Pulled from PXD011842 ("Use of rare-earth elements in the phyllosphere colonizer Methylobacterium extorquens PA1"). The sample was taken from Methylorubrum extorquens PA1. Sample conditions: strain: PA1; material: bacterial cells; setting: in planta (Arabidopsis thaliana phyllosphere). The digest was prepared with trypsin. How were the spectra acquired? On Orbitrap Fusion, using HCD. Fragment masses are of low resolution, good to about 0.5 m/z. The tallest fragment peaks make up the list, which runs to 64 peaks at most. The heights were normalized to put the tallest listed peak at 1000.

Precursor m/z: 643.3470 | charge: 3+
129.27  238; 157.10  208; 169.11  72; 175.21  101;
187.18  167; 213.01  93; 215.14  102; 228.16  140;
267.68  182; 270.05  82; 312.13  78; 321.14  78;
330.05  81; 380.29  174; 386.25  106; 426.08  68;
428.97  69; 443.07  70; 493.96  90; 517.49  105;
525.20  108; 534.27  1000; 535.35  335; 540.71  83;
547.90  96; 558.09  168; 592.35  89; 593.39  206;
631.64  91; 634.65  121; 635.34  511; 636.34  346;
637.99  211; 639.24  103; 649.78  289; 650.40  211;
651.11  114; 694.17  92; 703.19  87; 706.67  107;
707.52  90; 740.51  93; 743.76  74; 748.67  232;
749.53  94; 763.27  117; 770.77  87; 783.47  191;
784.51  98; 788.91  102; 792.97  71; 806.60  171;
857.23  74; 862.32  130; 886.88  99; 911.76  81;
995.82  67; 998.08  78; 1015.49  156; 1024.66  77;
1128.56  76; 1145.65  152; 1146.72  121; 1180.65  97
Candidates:
- (+43.01)-LNDGVKLPDANITPVYR [85%]
Modified residues: carbamylation on the N-terminus | Elemental formula: C85H138N24O27 | Calculated monoisotopic mass: 1927.0163 Da | Intensity explained: 38% | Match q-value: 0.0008
Identified fragments:
175.21	y_1 +R
534.27	y_4 +PVY
267.68	y_4^2
635.34	y_5 +T
1145.65	y_10
694.17	y_12^2 +KL
743.76	y_13^2 +V
157.10	b_1 +(+43.01)-L
386.25	b_3 +ND
443.07	b_4 +G
783.47	b_7 +VKL
1180.65	b_11
321.14	y_2-17
1128.56	y_10-17
426.08	b_4-17
535.35	y_4 isotope
784.51	b_7 isotope
1146.72	y_10 isotope